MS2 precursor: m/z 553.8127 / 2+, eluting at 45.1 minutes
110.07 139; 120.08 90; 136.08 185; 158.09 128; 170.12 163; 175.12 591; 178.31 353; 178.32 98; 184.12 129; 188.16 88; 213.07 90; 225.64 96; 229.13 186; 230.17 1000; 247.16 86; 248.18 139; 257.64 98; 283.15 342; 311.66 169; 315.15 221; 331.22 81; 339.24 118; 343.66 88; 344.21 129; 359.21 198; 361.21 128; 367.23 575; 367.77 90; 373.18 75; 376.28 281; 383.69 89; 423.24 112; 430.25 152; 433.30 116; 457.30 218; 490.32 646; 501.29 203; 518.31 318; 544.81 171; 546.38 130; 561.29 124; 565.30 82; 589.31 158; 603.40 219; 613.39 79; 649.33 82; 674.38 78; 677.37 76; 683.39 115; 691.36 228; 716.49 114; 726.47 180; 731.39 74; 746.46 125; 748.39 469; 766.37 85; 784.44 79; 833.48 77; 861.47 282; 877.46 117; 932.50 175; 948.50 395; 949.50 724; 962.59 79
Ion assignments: {"175.12": "y1", "677.37": "y6", "359.21": "b1", "430.25": "b2", "691.36": "b4", "748.39": "b5", "861.47": "b6", "932.50": "b7", "158.09": "y1-NH3", "229.13": "y2-NH3", "331.22": "a1", "833.48": "a6", "544.81": "precursor-H2O++", "120.08": "F immonium", "230.17": "cleaved tag"}
ID: [TMT6plex]-EAFNGIAR, 95%
Modified residues: a TMT 6/10/11-plex tag on the N-terminus
Formula: C46[13C]4H80N13[15N]O14
Mass error: +2.3 ppm
Intensity explained: 31%
Cleavages seen: 6 of 7
Precursor neutral mass: 1105.611 Da
Order not fixed by the main ion series: F3-N4

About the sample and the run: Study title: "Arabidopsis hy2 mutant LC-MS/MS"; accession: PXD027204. The sample comes from Arabidopsis thaliana. The sample: strain: Col-4; material: seedlings; genotype: wild type; medium: half-strength Murashige and Skoog, 1% sucrose, agar; fraction: 5. Digestion: trypsin. The instrument was Orbitrap Fusion Lumos, and the fragmentation method was HCD.